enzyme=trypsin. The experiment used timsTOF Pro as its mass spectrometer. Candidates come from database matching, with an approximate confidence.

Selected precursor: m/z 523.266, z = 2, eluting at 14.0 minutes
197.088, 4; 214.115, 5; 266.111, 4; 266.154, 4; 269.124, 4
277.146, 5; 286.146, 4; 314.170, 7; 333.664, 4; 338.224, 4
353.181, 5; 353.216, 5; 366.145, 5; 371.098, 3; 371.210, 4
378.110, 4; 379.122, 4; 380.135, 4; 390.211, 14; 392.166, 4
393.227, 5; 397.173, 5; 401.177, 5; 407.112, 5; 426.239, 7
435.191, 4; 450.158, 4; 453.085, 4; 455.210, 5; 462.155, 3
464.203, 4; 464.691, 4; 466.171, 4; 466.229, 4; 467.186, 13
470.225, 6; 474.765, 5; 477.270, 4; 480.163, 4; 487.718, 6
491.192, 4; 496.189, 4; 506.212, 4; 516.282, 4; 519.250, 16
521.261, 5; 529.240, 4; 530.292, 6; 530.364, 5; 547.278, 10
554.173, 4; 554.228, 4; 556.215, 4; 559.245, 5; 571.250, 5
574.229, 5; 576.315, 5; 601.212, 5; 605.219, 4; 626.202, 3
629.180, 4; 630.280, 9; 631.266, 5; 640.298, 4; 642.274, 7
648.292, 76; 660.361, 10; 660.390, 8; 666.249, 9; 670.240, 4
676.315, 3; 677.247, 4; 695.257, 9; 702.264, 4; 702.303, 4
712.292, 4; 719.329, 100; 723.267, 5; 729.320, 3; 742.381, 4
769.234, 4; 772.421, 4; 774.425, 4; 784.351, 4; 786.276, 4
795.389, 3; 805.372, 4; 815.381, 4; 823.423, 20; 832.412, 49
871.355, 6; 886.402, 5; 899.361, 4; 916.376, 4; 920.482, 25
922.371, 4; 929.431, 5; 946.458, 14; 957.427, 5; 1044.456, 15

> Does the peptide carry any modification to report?
None to report.

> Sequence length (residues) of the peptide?
Length: 9 residues.

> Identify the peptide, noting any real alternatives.
VNLAEESQR (confidence 0.99)

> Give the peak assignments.
719.329 is y6 | 648.292 is y5 | 832.412 is y7 | 519.250 is y4 | 390.211 is y3 | 946.458 is y8 | 630.280 is y5-H2O | 314.170 is int. LAE | 631.266 is y5-NH3 | 929.431 is y8-NH3 | 214.115 is b2 | 815.381 is y7-NH3 | 286.146 is y2-NH3 | 702.303 is y6-NH3

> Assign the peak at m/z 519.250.
Assignment for m/z 519.250: y4, i.e. the last 4 residues (ESQR), charge 1+.